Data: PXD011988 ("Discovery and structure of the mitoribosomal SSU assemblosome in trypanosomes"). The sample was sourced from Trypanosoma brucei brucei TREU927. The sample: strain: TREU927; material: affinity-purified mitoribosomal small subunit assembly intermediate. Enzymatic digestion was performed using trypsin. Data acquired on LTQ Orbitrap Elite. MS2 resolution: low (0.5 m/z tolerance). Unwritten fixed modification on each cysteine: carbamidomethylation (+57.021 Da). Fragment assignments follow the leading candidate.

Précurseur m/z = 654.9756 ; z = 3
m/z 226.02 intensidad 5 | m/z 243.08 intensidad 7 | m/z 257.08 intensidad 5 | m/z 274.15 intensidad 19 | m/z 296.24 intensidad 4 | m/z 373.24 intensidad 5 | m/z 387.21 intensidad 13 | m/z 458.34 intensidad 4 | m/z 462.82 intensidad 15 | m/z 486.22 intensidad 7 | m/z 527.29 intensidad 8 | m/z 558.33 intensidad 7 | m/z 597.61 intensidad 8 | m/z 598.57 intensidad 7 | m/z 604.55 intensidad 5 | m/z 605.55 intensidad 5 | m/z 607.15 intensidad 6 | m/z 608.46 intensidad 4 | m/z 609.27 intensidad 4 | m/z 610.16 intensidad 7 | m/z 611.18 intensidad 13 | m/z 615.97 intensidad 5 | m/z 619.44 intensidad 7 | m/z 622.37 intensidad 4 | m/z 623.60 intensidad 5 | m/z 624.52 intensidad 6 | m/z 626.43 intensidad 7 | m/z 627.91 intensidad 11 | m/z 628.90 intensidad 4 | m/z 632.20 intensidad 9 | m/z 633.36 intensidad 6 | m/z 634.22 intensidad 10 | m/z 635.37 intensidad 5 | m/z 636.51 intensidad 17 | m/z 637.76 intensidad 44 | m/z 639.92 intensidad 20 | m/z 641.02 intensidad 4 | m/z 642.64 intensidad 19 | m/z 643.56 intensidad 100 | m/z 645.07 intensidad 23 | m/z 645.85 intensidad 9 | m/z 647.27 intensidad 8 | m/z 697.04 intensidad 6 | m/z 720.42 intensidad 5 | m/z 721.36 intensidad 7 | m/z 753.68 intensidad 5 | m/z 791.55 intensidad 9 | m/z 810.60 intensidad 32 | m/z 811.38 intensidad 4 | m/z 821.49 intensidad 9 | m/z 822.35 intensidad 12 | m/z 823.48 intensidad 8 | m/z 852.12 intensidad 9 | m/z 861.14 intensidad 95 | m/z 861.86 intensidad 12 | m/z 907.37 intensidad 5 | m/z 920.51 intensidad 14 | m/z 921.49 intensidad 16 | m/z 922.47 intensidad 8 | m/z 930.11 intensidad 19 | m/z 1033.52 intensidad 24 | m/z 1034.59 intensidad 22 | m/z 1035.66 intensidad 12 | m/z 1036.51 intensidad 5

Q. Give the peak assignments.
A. y4 (527.29), y5 +V (626.43), y8²⁺ +YYY (558.33), y9²⁺ +Y (639.92), y12²⁺ +NNL (810.60), y13²⁺ +T (861.14), b2 +NQ (243.08), b4 +TN (458.34), y5-NH3 (609.27)

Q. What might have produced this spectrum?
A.
#1 NQTNNLYYYYVHQSR [0.99]

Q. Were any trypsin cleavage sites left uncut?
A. It has none.